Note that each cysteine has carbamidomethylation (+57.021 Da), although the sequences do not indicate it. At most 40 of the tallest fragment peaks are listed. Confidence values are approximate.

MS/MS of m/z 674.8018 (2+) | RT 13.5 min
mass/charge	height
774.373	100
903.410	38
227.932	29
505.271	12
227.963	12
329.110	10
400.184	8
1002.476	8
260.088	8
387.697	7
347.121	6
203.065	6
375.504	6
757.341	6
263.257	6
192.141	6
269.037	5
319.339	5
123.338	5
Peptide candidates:
1. SGDSVEPGDQTTR (very likely)
Theoretical neutral mass: 1347.5903 Da; Error: -0.9 ppm; Explained intensity: 71%; Backbone bonds with an ion: 5 of 12; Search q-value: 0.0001; Order not fixed by the main ion series: S1-D3, P7-D9, Q10-R13
Ions assigned:
m/z 774.373: y7
m/z 903.410: y8
m/z 505.271: y4
m/z 329.110: b4-H2O
m/z 1002.476: y9
m/z 260.088: b3
m/z 387.697: y7 2+
m/z 347.121: b4
m/z 203.065: internal DS
m/z 757.341: y7-NH3

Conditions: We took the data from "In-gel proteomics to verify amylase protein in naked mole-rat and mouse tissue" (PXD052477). The study's record names Mus musculus and Heterocephalus glaber. Tissue homogenized in RIPA, SDS-PAGE, gel bands (22-65 kDa) excised, reduced, alkylated, trypsin digested, StageTip cleanup; nanoLC C18 on Orbitrap Exploris 480 with FAIMS (-40/-60 V), DDA top 12. Sample details: extract: in-gel tryptic digest. Peptides were produced with trypsin as the protease. The fragmentation method was HCD, and the measurements were made on Orbitrap Exploris 480.